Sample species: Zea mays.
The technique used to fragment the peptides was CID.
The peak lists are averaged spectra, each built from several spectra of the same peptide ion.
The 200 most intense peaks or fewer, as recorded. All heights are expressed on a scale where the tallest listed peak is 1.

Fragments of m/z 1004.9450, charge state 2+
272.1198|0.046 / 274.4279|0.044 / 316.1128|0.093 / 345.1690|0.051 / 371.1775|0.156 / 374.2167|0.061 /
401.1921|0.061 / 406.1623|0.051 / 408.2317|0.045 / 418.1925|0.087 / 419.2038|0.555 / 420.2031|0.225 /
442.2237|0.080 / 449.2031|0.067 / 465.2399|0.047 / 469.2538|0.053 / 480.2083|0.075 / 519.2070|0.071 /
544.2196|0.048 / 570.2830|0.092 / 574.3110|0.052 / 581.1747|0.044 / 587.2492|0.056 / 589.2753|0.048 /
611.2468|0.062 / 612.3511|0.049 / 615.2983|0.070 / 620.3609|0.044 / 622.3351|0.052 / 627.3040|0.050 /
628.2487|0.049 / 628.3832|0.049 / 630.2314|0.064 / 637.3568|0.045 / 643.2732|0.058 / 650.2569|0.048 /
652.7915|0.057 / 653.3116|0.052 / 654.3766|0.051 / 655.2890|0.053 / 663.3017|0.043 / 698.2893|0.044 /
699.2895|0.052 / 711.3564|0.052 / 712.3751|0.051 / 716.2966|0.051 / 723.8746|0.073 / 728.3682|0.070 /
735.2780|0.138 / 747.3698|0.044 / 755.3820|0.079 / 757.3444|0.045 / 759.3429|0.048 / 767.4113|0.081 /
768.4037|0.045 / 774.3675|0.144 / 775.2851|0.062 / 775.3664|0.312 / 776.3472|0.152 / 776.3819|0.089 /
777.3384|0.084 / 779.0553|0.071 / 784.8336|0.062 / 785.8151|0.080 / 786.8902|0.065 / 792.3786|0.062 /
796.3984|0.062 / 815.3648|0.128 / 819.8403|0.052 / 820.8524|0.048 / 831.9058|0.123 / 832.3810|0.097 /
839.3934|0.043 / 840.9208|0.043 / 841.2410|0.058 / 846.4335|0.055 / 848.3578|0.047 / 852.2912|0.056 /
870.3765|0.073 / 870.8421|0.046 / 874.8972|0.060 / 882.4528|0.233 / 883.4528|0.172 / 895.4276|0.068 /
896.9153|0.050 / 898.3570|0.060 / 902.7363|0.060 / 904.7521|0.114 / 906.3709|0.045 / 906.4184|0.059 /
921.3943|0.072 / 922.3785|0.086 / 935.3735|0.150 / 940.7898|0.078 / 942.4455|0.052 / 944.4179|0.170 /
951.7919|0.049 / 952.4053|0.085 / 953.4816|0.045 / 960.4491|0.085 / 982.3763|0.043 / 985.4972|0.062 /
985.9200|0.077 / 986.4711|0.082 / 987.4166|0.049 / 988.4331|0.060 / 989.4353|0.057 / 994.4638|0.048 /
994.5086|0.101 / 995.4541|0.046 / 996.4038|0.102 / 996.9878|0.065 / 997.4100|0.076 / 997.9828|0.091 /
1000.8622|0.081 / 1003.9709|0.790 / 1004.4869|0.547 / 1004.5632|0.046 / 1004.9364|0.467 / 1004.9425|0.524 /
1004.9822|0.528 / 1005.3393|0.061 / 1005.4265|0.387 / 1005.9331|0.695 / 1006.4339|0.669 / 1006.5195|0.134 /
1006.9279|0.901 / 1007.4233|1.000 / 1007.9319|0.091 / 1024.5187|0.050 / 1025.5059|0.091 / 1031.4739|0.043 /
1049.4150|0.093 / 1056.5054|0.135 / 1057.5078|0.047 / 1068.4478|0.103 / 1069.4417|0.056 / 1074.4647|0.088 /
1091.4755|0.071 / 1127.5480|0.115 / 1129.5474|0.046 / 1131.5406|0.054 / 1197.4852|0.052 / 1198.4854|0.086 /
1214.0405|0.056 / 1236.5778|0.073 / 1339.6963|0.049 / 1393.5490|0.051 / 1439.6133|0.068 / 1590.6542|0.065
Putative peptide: AAEVAQGFWNC[Carbamidomethyl]PC[Carbamidomethyl]VPM[Oxidation]R, firm
Modified residues: carbamidomethylation on C11, carbamidomethylation on C13 and oxidation on M16
Monoisotopic mass: 2007.8754 Da
Bond coverage: 10 of 16
Labelled peaks: 272.1198 (b3), 371.1775 (b4), 401.1921 (y3-H2O), 419.2038 (y3), 420.2031 (y3 M+1), 442.2237 (b5), 570.2830 (b6), 627.3040 (b7), 711.3564 (y6-CH4SO), 757.3444 (b8-NH3), 774.3675 (b8), 775.3664 (y6), 776.3819 (y6 M+1), 819.8403 (y13^2+), 935.3735 (y7), 942.4455 (b9-H2O), 960.4491 (b9), 996.4038 (precursor-NH3^2+), 1004.9364 (precursor^2+), 1049.4150 (y8), 1074.4647 (b10), 1439.6133 (y11), 1590.6542 (b14)